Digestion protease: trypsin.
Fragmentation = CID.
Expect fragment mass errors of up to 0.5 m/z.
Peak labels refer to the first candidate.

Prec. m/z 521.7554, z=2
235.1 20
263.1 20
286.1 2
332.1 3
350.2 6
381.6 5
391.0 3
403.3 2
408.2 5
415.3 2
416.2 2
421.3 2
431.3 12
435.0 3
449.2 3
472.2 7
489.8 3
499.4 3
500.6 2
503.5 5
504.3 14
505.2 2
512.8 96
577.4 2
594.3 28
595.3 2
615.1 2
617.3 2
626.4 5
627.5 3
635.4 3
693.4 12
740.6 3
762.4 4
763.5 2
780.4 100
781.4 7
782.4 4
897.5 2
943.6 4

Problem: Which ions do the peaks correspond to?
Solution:
235.1 → a2
263.1 → b2
332.1 → b3-18
350.2 → b3
408.2 → y3
421.3 → a4
431.3 → b4-18
449.2 → b4
472.2 → y7^2
512.8 → parent-18^2
577.4 → y4-17
594.3 → y4
595.3 → y4 M+1
617.3 → b5-18
635.4 → b5
693.4 → y5
762.4 → y6-18
780.4 → y6
781.4 → y6 M+1
782.4 → b6
943.6 → y7

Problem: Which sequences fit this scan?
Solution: VYSVWM[+15.9949]NK 99%

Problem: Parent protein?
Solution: M18 family aminopeptidase (SAMN02745229_02352, A0A1M5ZKM1, Butyrivibrio fibrisolvens), residues 70 to 77.

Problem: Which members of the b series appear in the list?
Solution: b2, b3, b4, b5 and b6.

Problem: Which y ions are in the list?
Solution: y3, y4, y5, y6 and y7.

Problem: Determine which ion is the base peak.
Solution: m/z 780.4 = y6; the last 6 residues (SVWMNK), charge 1+.